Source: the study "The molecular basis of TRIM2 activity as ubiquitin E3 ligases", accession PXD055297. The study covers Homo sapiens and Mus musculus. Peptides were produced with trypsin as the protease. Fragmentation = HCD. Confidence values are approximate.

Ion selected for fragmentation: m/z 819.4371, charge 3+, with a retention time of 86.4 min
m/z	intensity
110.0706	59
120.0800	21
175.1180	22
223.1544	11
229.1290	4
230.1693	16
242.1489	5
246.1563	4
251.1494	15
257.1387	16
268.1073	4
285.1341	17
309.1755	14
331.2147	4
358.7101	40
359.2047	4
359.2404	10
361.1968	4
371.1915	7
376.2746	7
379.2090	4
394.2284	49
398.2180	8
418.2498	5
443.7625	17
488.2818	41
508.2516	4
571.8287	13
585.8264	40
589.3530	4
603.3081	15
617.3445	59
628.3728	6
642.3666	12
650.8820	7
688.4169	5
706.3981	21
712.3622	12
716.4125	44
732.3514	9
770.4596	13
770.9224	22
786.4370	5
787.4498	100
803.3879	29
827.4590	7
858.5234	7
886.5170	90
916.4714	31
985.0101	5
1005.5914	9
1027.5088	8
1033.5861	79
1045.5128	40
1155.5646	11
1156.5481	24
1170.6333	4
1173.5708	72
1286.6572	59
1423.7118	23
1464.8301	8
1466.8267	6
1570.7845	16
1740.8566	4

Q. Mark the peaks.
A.
mz,ion
110.0706,H immonium
120.0800,F immonium
175.1180,y1
223.1544,HL-CO internal
229.1290,y2-NH3
230.1693,tag ion
242.1489,LQ internal
246.1563,y2
251.1494,HL internal
257.1387,FH-CO internal
285.1341,FH internal
331.2147,b1
359.2404,y3
371.1915,LQE internal
379.2090,HLQ internal
398.2180,FHL internal
418.2498,b2
488.2818,y4
508.2516,HLQE internal
585.8264,b9 2+
589.3530,a4
603.3081,y5
617.3445,b4
642.3666,b10 2+
688.4169,a5
706.3981,b11 2+
712.3622,y12 2+
716.4125,b5
732.3514,y6
770.9224,b12 2+
787.4498,b6
803.3879,y7
827.4590,b13 2+
858.5234,a7
886.5170,b7
916.4714,y8
985.0101,b16 2+
1005.5914,a8
1027.5088,y9-H2O
1033.5861,b8
1045.5128,y9
1155.5646,y10-H2O
1156.5481,y10-NH3
1173.5708,y10
1286.6572,y11
1423.7118,y12
1570.7845,y13

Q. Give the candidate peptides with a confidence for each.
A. [+229.1629]-TSAQVAVFHLQEIAEDELAR
Chance of being right: 0.99
Lower-ranked matches: none